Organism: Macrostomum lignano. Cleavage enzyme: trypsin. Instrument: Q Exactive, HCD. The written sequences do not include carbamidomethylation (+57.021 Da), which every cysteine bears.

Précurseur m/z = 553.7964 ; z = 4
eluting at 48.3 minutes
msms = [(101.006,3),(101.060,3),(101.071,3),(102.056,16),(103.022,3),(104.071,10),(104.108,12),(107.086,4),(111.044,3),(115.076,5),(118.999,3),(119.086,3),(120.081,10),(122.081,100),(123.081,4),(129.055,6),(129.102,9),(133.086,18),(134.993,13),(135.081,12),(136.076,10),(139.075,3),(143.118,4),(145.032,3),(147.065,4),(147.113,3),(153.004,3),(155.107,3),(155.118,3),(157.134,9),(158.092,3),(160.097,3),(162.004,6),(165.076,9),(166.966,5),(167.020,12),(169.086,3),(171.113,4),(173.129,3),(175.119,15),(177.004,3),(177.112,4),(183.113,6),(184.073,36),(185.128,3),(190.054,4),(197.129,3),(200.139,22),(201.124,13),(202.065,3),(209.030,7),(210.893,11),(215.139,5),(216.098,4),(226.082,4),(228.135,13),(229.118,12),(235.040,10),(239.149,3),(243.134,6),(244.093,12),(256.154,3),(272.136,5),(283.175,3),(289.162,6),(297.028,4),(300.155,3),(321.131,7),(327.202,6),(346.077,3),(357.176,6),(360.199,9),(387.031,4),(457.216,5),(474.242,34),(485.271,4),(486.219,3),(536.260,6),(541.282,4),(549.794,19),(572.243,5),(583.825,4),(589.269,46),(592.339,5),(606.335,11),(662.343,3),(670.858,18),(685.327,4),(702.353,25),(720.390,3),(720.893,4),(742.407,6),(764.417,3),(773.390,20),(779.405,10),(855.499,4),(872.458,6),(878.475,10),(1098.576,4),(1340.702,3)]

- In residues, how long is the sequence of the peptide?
  Peptide length = 19 residues.

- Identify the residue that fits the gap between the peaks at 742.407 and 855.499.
  A gap of 113.092 fits leucine or isoleucine (L/I), residue mass 113.084.

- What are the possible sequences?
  {"KKLEQDINELEVALDNANR": 0.99}

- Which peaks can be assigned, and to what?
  {"y5": 589.269, "y4": 474.242, "y6": 702.353, "y7": 773.390, "b9²⁺": 549.794, "b11²⁺": 670.858, "Imm-E": 102.056, "y1": 175.119, "b10²⁺": 606.335, "b2²⁺": 129.102, "y3": 360.199, "y2": 289.162, "y8": 872.458, "internal QDI": 357.176, "b6": 742.407, "y4-NH3": 457.216, "y5-NH3": 572.243, "y2-NH3": 272.136, "b7": 855.499, "b8²⁺": 485.271, "y6-NH3": 685.327, "b9": 1098.576, "b9-NH3²⁺": 541.282, "b12²⁺ iso1": 720.893, "y1-NH3": 158.092, "internal LEQD": 486.219, "b12²⁺": 720.390, "b11-NH3²⁺": 662.343, "internal EVA": 300.155, "Imm-Q": 101.071, "b11": 1340.702}